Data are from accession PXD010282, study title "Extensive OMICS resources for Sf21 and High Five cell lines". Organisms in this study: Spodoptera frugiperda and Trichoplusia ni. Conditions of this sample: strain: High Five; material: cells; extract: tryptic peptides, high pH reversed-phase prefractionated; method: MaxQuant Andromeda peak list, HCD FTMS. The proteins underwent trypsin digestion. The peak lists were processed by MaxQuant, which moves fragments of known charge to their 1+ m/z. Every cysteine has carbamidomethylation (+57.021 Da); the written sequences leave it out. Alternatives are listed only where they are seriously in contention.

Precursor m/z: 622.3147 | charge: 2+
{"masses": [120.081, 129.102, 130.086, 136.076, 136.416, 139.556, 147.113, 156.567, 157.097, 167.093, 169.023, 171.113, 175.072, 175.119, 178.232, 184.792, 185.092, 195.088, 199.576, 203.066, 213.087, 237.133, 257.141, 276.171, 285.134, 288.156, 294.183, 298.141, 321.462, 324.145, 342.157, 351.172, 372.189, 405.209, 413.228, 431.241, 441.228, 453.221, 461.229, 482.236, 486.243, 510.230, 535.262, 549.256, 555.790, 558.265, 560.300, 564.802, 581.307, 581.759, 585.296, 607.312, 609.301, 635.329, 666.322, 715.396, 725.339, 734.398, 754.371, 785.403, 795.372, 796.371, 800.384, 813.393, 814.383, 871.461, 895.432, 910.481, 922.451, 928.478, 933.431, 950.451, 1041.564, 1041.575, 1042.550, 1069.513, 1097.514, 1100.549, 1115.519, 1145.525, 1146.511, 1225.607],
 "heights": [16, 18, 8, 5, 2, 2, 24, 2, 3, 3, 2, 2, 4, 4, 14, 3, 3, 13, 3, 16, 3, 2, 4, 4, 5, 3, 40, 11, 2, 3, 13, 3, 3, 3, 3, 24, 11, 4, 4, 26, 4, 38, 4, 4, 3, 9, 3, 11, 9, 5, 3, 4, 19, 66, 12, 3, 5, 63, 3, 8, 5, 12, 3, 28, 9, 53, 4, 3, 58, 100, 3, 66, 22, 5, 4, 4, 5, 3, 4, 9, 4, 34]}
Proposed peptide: DSLGHVGFHFK
Est. probability: 99%
Other contenders: none
Modified residues: none; Error: +0.2 ppm; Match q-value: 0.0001; From protein: Syntenin-1-like (LOC113504658, A0A7E5WQ52); Protein positions: 205-215; Species: Trichoplusia ni
Labelled peaks: 120.081 [immonium F] | 129.102 [y(1)-H2O] | 130.086 [y(1)-NH3] | 147.113 [y(1)] | 157.097 [internal VG] | 167.093 [internal GH-CO] | 171.113 [internal LG] | 175.072 [a(2)] | 195.088 [internal GH] | 203.066 [b(2)] | 237.133 [internal HV] | 257.141 [internal FH-CO] | 276.171 [y(2)-H2O] | 285.134 [internal FH] | 288.156 [a(3)] | 294.183 [y(2)] | 298.141 [b(3)-H2O] | 342.157 [internal GFH] | 413.228 [y(3)-H2O] | 431.241 [y(3)] | 441.228 [internal HVGF] | 482.236 [a(5)] | 510.230 [b(5)] | 549.256 [b(10)²⁺] | 555.790 [y(10)-H2O²⁺] | 560.300 [y(4)-H2O] | 564.802 [y(10)²⁺] | 581.307 [a(6)] | 609.301 [b(6)] | 635.329 [y(5)] | 666.322 [b(7)] | 734.398 [y(6)] | 795.372 [b(8)-H2O] | 813.393 [b(8)] | 871.461 [y(7)] | 922.451 [a(9)] | 928.478 [y(8)] | 950.451 [b(9)] | 1041.564 [y(9)] | 1097.514 [b(10)]